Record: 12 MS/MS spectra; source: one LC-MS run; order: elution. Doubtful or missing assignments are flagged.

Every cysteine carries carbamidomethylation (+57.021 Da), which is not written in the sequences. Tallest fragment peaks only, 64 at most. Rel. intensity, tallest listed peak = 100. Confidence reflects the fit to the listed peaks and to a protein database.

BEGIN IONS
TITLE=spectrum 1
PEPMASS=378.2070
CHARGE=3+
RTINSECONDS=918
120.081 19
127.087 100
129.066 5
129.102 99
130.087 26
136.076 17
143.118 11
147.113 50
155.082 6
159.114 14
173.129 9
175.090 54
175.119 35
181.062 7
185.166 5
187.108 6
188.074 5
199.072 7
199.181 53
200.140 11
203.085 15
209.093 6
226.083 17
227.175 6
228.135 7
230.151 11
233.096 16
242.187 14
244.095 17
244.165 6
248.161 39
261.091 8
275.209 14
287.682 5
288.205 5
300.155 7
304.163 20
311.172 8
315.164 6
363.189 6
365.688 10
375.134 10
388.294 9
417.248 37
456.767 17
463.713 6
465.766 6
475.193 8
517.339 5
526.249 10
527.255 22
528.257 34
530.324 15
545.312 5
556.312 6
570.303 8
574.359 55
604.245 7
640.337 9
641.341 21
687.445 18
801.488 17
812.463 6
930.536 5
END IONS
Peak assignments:
y1 147.113
y2 275.209
y3 388.294
y4 517.339
y5 574.359
y5++ 287.682
y6 687.445
y7 801.488
y8 930.536
y8++ 465.766
b2 203.085
y1-H2O 129.102
y1-NH3 130.087
y8-H2O++ 456.767
a2 175.090
internal IGE 300.155
internal MEN 375.134
Proposed sequence: AMENIGELKK [99%]
Calculated mass: 1131.5958 Da | Error: +3.0 ppm | Bond coverage: 8 of 9 | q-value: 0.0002 | Organism: Homo sapiens | Stretches of unproven order: A1-M2

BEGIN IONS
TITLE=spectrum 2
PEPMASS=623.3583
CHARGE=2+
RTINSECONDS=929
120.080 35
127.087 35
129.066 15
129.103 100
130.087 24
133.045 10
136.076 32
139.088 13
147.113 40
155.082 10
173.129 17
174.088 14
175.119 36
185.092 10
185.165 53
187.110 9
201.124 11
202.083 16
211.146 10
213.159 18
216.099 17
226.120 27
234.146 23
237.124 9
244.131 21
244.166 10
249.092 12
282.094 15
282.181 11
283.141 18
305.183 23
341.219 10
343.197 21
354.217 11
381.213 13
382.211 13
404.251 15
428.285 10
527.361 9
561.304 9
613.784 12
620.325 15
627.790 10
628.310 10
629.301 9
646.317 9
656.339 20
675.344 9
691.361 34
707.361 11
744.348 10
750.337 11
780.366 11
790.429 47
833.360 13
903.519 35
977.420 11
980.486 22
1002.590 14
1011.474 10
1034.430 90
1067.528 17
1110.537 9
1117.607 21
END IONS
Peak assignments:
y1 147.113
y2 234.146
y3 305.183
y4 404.251
y6 620.325
y7 691.361
y8 790.429
y9 903.519
y10 1002.590
y11 1117.607
b2 244.131
b3 343.197
y1-H2O 129.103
y1-NH3 130.087
b2-H2O 226.120
Proposed sequence: KDVLVATDVASK [99%]
Calculated mass: 1244.6976 Da | Error: +3.6 ppm | Bond coverage: 10 of 11 | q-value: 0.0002 | Organism: Homo sapiens | Stretches of unproven order: T7-D8

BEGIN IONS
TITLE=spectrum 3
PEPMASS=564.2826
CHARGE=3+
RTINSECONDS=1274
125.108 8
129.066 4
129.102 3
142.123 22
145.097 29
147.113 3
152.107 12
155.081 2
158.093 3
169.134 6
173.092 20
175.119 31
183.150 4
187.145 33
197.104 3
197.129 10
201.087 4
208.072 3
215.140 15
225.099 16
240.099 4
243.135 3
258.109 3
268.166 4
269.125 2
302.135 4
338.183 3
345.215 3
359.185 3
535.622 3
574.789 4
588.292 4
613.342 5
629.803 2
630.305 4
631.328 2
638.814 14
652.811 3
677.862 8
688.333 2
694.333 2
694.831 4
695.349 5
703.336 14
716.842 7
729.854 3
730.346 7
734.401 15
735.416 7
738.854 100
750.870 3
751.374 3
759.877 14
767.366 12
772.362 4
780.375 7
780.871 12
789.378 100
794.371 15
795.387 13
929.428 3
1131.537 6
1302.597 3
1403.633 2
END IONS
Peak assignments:
y1 175.119
y10++ 631.328
y11++ 695.349
y12++ 759.877
y13++ 795.387
b2 173.092
b3 302.135
b11++ 630.305
y1-NH3 158.093
y12-H2O++ 750.870
y12-NH3++ 751.374
b2-H2O 155.081
a2 145.097
Proposed sequence: TAEQHSFGICKEKR [99%]
Calculated mass: 1689.8257 Da | Error: +0.2 ppm | Bond coverage: 6 of 13 | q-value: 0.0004 | Organism: Homo sapiens | Stretches of unproven order: H5-K11, E12-K13

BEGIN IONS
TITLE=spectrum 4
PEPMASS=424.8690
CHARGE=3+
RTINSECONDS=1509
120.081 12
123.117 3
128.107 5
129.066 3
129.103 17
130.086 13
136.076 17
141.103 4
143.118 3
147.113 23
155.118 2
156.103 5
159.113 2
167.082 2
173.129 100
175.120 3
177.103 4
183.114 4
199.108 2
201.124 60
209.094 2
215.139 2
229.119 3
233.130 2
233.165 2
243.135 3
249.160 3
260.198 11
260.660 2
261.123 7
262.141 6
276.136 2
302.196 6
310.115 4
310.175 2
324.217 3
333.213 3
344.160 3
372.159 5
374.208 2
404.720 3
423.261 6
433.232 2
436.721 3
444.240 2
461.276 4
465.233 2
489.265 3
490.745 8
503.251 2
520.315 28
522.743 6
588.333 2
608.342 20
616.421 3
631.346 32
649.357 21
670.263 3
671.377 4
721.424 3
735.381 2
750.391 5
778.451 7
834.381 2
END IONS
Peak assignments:
y1 147.113
y2 262.141
y4 489.265
y5 588.333
y6 735.381
y7++ 436.721
y8++ 465.233
y9++ 522.743
b2 229.119
y1-H2O 129.103
y1-NH3 130.086
y6-CH4SO 671.377
y7-CH4SO++ 404.720
y8-CH4SO++ 433.232
y9-CH4SO++ 490.745
b8-CH4SO 834.381
a2 201.124
internal DGH 310.115
Proposed sequence: DIDGHM(+15.99)VNLDK [99%]
Calculated mass: 1271.5816 Da | Error: +2.8 ppm | Bond coverage: 8 of 10 | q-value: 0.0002 | Organism: Homo sapiens | Stretches of unproven order: D1-I2, N8-L9

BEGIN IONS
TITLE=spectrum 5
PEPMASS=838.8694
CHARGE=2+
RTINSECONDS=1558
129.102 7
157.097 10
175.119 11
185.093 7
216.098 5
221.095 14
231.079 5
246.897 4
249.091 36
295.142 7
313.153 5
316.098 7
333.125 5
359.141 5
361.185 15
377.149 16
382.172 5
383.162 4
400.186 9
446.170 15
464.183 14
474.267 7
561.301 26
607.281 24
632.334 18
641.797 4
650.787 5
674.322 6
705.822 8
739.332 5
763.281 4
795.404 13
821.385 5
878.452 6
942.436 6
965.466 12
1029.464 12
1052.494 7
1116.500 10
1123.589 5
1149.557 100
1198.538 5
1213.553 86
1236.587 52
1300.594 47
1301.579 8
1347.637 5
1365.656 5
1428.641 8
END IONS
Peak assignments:
y1 175.119
y3 361.185
y4 474.267
y5 561.301
y6 632.334
y7 795.404
y8 942.436
y9 1029.464
y10 1116.500
y11 1213.553
y11++ 607.281
y12 1300.594
y12++ 650.787
y13 1428.641
b2 249.091
b3 377.149
b4 464.183
y9-CH4SO 965.466
y11-CH4SO 1149.557
y12-CH4SO 1236.587
y12-H2O++ 641.797
y13-H2O++ 705.822
b2-CH4SO 185.093
b2-H2O 231.079
b3-CH4SO 313.153
b3-H2O 359.141
b4-CH4SO 400.186
b4-H2O 446.170
a2 221.095
internal QS 216.098
Proposed sequence: M(+15.99)TQSPSSM(+15.99)YASLGER [99%]
Calculated mass: 1675.7182 Da | Error: +3.6 ppm | Bond coverage: 12 of 14 | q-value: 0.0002 | Stretches of unproven order: M1-T2, G13-E14

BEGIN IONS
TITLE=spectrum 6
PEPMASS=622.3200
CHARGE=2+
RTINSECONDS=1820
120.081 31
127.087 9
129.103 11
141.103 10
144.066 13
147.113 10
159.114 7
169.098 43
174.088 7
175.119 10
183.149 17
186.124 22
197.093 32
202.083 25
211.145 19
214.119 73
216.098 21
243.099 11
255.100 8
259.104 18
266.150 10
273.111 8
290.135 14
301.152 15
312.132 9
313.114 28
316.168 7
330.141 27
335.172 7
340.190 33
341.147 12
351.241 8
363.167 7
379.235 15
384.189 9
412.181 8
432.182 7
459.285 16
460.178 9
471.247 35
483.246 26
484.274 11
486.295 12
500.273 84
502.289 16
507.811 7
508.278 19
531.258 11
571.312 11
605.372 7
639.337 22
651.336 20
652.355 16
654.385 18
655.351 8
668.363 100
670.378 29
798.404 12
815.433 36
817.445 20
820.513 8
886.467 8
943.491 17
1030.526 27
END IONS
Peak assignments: no assignments
Proposed sequence: no reliable match

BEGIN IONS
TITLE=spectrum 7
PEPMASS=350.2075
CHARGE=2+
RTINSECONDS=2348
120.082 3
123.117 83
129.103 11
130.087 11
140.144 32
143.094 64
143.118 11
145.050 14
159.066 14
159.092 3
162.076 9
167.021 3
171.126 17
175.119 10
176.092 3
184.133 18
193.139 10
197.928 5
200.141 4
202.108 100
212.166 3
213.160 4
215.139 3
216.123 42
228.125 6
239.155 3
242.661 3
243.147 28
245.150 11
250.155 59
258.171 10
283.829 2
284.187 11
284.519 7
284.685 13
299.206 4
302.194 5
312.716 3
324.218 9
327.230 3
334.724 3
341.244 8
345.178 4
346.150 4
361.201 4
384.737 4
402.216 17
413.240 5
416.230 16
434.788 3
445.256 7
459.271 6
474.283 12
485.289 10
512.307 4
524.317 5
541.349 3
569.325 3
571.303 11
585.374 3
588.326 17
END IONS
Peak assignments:
y4 413.240
y6 571.303
b2 200.141
Proposed sequence: KASPPTV [90%]
Calculated mass: 698.3963 Da | Error: +5.9 ppm | Bond coverage: 3 of 6 | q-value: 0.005 | Organism: Homo sapiens | Stretches of unproven order: P4-V7

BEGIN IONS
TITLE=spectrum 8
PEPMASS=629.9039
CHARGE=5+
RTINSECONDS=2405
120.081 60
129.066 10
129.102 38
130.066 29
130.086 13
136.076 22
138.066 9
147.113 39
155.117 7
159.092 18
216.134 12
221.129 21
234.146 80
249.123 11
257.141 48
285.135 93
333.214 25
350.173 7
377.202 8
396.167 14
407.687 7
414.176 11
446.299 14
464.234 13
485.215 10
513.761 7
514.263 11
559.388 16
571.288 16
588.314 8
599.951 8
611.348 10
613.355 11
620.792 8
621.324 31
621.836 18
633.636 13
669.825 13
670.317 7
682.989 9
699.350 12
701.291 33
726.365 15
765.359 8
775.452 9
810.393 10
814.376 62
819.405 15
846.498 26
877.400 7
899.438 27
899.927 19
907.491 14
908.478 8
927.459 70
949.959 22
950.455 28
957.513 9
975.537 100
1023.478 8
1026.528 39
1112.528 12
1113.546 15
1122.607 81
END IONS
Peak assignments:
y1 147.113
y3 377.202
y4 514.263
y6 765.359
y11++ 669.825
y12++ 726.365
y14++ 819.405
y15++ 899.438
y15+++ 599.951
y16++ 949.959
y16+++ 633.636
y17++ 1023.478
y1-H2O 129.102
y1-NH3 130.086
y2-NH3++ 130.066
y4-NH3++ 249.123
y14-H2O++ 810.393
b19-H2O++ 1113.546
internal TFT 350.173
F immonium 120.081
W immonium 159.092
y16++ iso1 950.455
Proposed sequence: KEKWQQGNTFTCSVLHEGLHNHHTEK [90%]
Calculated mass: 3144.4948 Da | Error: -3.7 ppm | Bond coverage: 10 of 25 | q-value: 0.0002 | Stretches of unproven order: K1-T9, S13-V14, H16-H20, N21-H22, T24-E25
Likely also present: HFEATDILVSK/2 at m/z 630.34, with y2 234.146, b2 285.135, y3 333.214, b3 414.176, y4 446.299, b4 485.215, b6 701.291, y7 775.452, b7 814.376, y8 846.498, b8 927.459, y9 975.537, b9 1026.528, y10 1122.607

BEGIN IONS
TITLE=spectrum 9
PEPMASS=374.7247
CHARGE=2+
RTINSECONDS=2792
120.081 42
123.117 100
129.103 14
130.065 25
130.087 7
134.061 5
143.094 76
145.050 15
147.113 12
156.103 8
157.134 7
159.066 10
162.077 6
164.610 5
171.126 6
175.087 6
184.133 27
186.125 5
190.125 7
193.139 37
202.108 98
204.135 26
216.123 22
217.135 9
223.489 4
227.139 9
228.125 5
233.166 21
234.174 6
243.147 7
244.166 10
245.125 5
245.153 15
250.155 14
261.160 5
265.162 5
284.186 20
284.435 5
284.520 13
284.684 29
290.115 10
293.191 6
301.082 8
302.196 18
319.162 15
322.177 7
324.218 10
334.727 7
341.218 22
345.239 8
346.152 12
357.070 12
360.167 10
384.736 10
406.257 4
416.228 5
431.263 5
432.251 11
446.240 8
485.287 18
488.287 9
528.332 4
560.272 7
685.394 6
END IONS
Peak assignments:
y1 147.113
b2 261.160
b4 431.263
b5 488.287
y1-H2O 129.103
y1-NH3 130.087
b2-H2O 243.147
a2 233.166
F immonium 120.081
Proposed sequence: FLGIGNK [90%]
Calculated mass: 747.4279 Da | Error: +9.2 ppm | Bond coverage: 4 of 6 | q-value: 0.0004 | Organism: Homo sapiens | Stretches of unproven order: F1-L2, G3-I4

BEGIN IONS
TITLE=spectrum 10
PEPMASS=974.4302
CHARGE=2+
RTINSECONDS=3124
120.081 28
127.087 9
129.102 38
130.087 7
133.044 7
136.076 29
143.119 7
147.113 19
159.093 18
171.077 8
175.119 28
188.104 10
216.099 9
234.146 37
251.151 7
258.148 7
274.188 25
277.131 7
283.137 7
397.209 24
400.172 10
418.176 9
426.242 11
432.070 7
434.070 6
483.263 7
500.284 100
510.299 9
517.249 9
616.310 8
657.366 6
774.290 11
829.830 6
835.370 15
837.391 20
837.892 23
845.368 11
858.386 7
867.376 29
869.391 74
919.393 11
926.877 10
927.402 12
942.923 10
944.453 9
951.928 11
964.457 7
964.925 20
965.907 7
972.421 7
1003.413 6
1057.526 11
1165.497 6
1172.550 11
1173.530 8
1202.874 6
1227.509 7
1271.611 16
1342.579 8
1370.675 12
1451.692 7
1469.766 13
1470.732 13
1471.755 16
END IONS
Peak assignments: no assignments
Proposed sequence: no reliable match

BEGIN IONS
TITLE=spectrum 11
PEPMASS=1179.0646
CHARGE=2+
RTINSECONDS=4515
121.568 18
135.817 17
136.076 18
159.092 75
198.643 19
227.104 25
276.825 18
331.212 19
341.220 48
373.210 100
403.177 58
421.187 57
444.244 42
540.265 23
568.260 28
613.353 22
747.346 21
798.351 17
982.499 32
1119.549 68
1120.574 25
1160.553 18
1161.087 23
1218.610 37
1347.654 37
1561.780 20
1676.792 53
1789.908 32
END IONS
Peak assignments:
y3 373.210
y4 444.244
y9 982.499
y10 1119.549
y11 1218.610
y12 1347.654
y14 1561.780
y15 1676.792
b3 421.187
b4 568.260
b3-H2O 403.177
a4 540.265
internal PE 227.104
W immonium 159.092
Proposed sequence: FSWFIDDVEVHTAQTHAPEK [99%]
Calculated mass: 2356.1124 Da | Error: +0.9 ppm | Bond coverage: 10 of 19 | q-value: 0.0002 | Stretches of unproven order: F1-W3, D7-V8, T12-H16, P18-K20

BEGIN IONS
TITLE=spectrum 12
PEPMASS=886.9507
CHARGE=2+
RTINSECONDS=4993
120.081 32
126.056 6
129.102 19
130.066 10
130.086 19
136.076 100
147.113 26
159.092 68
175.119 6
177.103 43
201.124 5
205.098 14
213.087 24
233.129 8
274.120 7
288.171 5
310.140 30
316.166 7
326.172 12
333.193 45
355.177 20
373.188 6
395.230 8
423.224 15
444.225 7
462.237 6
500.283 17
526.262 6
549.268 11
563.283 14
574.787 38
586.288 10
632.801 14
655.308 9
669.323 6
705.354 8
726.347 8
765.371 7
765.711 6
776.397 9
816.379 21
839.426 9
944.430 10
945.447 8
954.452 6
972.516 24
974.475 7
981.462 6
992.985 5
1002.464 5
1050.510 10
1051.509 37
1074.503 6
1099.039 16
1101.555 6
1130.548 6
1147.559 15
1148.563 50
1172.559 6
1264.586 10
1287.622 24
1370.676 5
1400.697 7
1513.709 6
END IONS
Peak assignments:
y1 147.113
y4 549.268
y6 705.354
y7 776.397
y9 972.516
y10 1101.555
y12 1287.622
y13 1400.697
b3 373.188
y1-H2O 129.102
y1-NH3 130.086
b3-H2O 355.177
internal EPV 326.172
internal SWLG 444.225
W immonium 159.092
Proposed sequence: VSWLGEEPVAGVWSEK [98%]
Calculated mass: 1771.8781 Da | Error: +4.9 ppm | Bond coverage: 8 of 15 | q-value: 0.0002 | Organism: Homo sapiens | Stretches of unproven order: V1-W3, G5-E6, P8-V9, G11-V12, W13-E15

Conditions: Sample from Homo sapiens. The sample: strain: A375; material: cell lysate; genotype: empty vector; extract: anti-Flag immunoprecipitation. Proteins were digested with trypsin. Precursors were fragmented using HCD; instrument: LTQ Orbitrap.